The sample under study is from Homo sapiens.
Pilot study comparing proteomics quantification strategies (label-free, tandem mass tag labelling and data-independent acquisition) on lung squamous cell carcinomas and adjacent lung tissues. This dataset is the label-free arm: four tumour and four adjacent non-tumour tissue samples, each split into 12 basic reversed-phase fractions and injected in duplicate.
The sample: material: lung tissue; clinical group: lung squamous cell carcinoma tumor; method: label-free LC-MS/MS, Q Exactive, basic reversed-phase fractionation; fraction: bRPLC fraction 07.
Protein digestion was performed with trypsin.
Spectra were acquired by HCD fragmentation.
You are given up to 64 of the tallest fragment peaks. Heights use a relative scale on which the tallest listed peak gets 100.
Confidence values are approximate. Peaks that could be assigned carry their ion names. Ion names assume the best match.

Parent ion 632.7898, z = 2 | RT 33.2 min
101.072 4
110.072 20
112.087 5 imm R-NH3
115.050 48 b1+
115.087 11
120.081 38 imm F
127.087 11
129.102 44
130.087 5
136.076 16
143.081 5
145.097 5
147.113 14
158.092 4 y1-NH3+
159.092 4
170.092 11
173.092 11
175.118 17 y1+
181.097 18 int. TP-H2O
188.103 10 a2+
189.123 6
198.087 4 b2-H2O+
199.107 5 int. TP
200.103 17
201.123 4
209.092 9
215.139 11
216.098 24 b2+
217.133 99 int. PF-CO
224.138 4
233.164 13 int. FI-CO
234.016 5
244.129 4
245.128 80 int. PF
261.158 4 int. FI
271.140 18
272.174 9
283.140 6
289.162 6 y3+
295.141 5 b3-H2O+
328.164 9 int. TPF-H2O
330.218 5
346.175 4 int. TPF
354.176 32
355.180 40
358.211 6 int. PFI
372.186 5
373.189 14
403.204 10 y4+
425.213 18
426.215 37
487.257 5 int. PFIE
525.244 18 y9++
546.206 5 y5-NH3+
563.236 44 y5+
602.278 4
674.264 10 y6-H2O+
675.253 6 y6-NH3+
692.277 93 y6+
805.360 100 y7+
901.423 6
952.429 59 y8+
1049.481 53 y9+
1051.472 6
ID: [+43.0058]-ATPFIEC[+57.0215]NGGR (99%)
Formula: C52H81N17O18S
Calculated mass: 1263.5666 Da
Species: Homo sapiens